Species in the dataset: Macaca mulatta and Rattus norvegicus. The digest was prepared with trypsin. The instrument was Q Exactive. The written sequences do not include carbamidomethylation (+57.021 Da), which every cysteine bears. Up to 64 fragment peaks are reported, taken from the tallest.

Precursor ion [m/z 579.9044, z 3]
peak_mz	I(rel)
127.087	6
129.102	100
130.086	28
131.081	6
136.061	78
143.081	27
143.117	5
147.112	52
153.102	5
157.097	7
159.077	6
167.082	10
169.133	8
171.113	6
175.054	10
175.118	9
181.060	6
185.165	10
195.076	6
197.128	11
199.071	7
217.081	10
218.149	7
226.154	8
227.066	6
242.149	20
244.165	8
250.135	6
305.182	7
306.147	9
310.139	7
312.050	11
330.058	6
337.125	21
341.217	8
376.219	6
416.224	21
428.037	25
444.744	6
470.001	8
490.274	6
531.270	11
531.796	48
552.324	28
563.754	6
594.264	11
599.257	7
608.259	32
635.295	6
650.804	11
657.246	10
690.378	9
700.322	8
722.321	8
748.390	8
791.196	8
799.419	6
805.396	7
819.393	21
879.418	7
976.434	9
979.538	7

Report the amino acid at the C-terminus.
Lysine [K].

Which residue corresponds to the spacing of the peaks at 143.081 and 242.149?
Difference 99.068, in line with valine (V) (residue mass 99.068).

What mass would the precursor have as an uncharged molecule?
First m/z − 1.00728, then × 3: 1736.691 Da.

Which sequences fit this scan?
- AAVLS(+79.97)DS(+79.97)EDGEKASAK [0.99]

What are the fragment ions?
{"y1 +K": 147.112, "y2 +A": 218.149, "y3 +S": 305.182, "y4 +A": 376.219, "y7 +GEK": 690.378, "y8 +D": 805.396, "b2 +AA": 143.081, "b3 +V": 242.149, "y1-H2O": 129.102, "y1-NH3": 130.086}

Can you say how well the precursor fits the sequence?
The calculated m/z equals 579.9042; accordingly, the error equals +0.4 ppm.

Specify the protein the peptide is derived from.
Protein IWS1 homolog (IWS1, G7NB48, Macaca mulatta), residues 394 to 409.

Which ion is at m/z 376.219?
mz=376.219; ion=y4; description=the last 4 residues (ASAK), charge 1+

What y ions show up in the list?
y1, y2, y3, y4, y7 and y8.